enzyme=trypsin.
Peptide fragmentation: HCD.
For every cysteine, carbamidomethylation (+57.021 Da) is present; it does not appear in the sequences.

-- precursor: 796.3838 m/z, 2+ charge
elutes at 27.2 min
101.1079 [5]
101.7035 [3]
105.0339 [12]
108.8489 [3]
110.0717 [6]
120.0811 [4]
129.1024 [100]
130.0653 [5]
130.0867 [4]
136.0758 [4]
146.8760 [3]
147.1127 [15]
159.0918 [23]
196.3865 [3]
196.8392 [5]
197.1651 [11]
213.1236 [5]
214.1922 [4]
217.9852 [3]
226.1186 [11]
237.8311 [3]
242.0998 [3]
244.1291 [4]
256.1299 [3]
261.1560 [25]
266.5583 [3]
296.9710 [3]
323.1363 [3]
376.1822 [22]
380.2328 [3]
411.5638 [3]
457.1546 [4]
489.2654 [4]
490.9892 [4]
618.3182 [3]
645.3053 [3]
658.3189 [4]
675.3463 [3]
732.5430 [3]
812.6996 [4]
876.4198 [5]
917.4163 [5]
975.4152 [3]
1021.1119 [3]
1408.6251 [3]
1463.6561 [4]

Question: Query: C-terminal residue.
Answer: It is lysine (K).

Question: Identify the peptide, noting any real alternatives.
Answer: KIESEESNWIDNK
Certainty: 99%
Close rivals: none

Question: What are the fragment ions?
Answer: 101.1079 (a(1)), 129.1024 (y(1)-H2O), 130.0867 (y(1)-NH3), 147.1127 (y(1)), 159.0918 (imm W), 214.1922 (a(2)), 244.1291 (y(2)-NH3), 261.1560 (y(2)), 376.1822 (y(3)), 489.2654 (y(4)), 658.3189 (y(5)-NH3), 675.3463 (y(5)), 876.4198 (y(7)), 917.4163 (b(8)), 1463.6561 (y(12))

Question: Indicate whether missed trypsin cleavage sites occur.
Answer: 1 altogether: after K1.

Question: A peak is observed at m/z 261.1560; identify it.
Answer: Peak m/z 261.1560 -> y(2): the last 2 residues (NK), charge 1+.